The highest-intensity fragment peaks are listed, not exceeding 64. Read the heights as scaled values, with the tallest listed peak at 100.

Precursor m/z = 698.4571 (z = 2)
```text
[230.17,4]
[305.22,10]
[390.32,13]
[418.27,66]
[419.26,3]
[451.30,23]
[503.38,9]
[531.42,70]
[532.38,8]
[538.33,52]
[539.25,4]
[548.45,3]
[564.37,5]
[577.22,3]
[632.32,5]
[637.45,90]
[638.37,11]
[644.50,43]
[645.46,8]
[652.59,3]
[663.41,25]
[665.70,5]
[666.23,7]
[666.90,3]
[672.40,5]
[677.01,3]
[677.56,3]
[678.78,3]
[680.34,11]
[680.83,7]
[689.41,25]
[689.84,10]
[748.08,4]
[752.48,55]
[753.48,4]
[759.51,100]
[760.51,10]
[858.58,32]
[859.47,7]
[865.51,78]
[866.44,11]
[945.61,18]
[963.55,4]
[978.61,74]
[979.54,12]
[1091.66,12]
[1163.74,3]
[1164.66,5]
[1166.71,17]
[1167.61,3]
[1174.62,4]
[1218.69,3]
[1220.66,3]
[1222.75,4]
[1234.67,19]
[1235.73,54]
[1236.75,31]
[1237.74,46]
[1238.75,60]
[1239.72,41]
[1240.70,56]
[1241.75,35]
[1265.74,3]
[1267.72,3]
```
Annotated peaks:
m/z 451.30: y1 +K[+304.2071]
m/z 538.33: y2 +S
m/z 637.45: y3 +V
m/z 752.48: y4 +D
m/z 865.51: y5 +I
m/z 978.61: y6 +I
m/z 418.27: b1 +[+304.2071]-L
m/z 531.42: b2 +I
m/z 644.50: b3 +I
m/z 759.51: b4 +D
m/z 858.58: b5 +V
m/z 945.61: b6 +S
m/z 390.32: a1
m/z 503.38: a2
m/z 689.41: prec-H2O++
m/z 419.26: b1 isotope
m/z 532.38: b2 isotope
m/z 539.25: y2 isotope
m/z 638.37: y3 isotope
m/z 645.46: b3 isotope
m/z 753.48: y4 isotope
m/z 760.51: b4 isotope
m/z 859.47: b5 isotope
m/z 866.44: y5 isotope
m/z 979.54: y6 isotope
Candidate: [+304.2071]-LIIDVSK[+304.2071]
Confidence: 99%
Mods: a TMTpro tag on the N-terminus and a TMTpro tag on K7 | Formula: C52[13C]14H116N10[15N]4O17 | Monoisotopic mass: 1394.8994 Da | Share of listed intensity explained: 61% | Protein match: FAD-linked oxidoreductase family (KY5_3818, A0A291QBF2) | Observed mass: 1394.900 Da | Residues whose order the peaks leave open: none

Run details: The sample derives from Streptomyces formicae. Enzymatic digestion was performed using trypsin. Instrument: Orbitrap Eclipse (fragmentation by CID). The fragment scans are low resolution (about ±0.5 m/z).